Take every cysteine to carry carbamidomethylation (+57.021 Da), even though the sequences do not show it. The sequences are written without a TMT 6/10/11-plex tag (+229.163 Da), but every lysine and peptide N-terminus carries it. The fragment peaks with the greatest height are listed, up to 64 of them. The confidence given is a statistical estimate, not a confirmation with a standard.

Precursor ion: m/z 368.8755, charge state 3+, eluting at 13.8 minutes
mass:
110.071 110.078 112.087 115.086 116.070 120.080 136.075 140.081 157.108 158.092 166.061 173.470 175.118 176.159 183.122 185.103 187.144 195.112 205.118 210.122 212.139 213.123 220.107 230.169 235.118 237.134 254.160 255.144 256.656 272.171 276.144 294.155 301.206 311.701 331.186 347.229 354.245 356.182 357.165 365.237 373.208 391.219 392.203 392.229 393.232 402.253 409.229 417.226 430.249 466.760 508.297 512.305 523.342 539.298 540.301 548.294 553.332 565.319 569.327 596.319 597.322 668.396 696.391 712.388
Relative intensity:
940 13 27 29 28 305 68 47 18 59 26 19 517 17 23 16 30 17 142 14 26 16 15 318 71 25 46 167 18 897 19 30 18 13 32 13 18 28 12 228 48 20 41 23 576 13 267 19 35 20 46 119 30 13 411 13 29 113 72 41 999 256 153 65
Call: YFGVHPR
Confidence in the match: near certain
Share of listed intensity explained: 90% | Backbone bonds with an ion: 6 of 6 | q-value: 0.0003 | Organism: Chaetomium thermophilum | Observed mass: 1103.605 Da | Stretches of unproven order: none
Assigned peaks: 110.071 [imm(H)]; 112.087 [imm(R-17)]; 120.080 [imm(F)]; 136.075 [imm(Y)]; 157.108 [y1-18]; 158.092 [y1-17]; 175.118 [y1]; 205.118 [y3^2]; 230.169 [intact tag]; 235.118 [int. HP]; 237.134 [int. VH]; 254.160 [y2-18]; 255.144 [y2-17]; 272.171 [y2]; 294.155 [int. GVH]; 365.237 [a1]; 391.219 [y3-18]; 392.203 [y3-17]; 393.232 [b1]; 409.229 [y3]; 417.226 [b5^2]; 508.297 [y4]; 512.305 [a2]; 540.301 [b2]; 548.294 [y5-17]; 565.319 [y5]; 569.327 [a3]; 597.322 [b3]; 668.396 [a4]; 696.391 [b4]; 712.388 [y6]

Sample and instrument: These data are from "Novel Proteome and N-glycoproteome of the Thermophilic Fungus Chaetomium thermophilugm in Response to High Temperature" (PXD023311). Origin (species): Thermochaetoides thermophila. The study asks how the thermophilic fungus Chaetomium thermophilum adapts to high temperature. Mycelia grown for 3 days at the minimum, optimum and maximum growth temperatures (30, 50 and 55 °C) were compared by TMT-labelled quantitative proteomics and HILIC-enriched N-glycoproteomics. Recorded for this sample: strain: CGMCC 3.17990; material: mycelium; medium: CCM medium; time: 3 days growth; temperature: 30, 50 and 55 °C mixed in one TMT set; fraction: 12. The proteins were cleaved with trypsin. Spectra were acquired by HCD fragmentation; the instrument was Q Exactive Plus.